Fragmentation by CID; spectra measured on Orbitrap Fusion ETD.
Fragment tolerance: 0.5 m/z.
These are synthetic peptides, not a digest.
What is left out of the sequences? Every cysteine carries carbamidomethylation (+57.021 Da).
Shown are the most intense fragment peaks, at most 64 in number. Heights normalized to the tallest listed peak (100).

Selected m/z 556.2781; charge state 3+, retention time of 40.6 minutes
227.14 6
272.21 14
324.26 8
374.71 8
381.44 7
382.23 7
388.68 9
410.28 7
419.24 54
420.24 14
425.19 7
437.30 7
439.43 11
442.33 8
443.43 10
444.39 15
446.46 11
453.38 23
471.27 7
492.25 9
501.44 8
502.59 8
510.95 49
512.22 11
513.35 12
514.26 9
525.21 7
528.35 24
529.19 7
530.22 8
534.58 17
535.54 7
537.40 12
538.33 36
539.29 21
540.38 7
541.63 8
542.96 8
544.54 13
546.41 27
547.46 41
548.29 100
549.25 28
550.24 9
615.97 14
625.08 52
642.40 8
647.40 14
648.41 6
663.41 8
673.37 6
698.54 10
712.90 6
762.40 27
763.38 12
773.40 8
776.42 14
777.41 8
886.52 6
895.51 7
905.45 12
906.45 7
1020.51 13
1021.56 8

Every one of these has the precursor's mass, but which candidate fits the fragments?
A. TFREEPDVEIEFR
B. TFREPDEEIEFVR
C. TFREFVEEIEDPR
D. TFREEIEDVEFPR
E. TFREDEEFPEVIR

The answer is D. How many b and y ions match? 4 for A, 4 for B, 4 for C, 19 for D and 1 for E.

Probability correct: 99%
Assigned peaks:
ion	m/z
y(2)	272.21
y(5)(2+)	324.26
b(6)(2+)	388.68
y(3)	419.24
y(3)+i	420.24
y(7)-H2O(2+)	437.30
b(7)-H2O(2+)	444.39
y(7)(2+)	446.46
b(7)(2+)	453.38
b(8)(2+)	510.95
y(4)	548.29
y(4)+i	549.25
b(10)-H2O(2+)	615.97
b(10)(2+)	625.08
y(5)	647.40
y(5)+i	648.41
b(5)	663.41
b(11)(2+)	698.54
y(6)	762.40
y(6)+i	763.38
b(6)	776.42
b(6)+i	777.41
b(7)	905.45
b(7)+i	906.45
b(8)	1020.51
b(8)+i	1021.56